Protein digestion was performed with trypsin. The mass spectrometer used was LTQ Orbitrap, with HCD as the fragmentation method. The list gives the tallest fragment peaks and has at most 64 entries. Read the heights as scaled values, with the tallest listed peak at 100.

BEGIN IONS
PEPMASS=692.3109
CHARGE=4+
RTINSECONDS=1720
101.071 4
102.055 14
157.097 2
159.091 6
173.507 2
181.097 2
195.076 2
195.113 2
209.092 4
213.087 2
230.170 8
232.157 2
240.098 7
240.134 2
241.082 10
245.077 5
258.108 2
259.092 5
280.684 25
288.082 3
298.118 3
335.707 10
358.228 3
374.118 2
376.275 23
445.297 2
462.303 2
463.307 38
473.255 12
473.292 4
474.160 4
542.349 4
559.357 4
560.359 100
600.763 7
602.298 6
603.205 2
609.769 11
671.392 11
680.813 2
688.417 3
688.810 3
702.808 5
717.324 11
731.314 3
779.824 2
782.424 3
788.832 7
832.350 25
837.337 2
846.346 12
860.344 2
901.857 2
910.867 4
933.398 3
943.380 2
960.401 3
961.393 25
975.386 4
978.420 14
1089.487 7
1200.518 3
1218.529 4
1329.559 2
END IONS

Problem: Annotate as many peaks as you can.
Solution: 376.275: y1 +K[+229.1629]; 463.307: y2 +S; 232.157: y2++; 560.359: y3 +P; 280.684: y3++; 688.417: y4 +Q; 1089.487: b8; 1218.529: b9 +E; 609.769: b9++; 702.808: b10++ +W; 731.314: b11++ +G; 788.832: b12++ +D; 846.346: b13++ +D; 910.867: b14++ +E; 975.386: b15++ +E; 445.297: y2-H2O; 542.349: y3-H2O; 671.392: y4-NH3; 335.707: y4-H2O++; 1200.518: b9-H2O; 600.763: b9-H2O++; 779.824: b12-H2O++; 837.337: b13-H2O++; 901.857: b14-H2O++; 101.071: a2; 240.098: int. EQ-H2O; 241.082: int. EE-H2O; 245.077: int. DE; 258.108: int. EQ; 259.092: int. EE; 288.082: int. GDD; 374.118: int. DEE; 474.160: int. WGDD; 102.055: Imm-E; 159.091: Imm-W; 230.170: tag ion

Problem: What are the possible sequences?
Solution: GADEDDEK[+229.1629]EWGDDEEEQPSK[+229.1629]
Probability correct: 98%

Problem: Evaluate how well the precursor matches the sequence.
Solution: Error -1.8 ppm vs. calculated m/z 692.3121.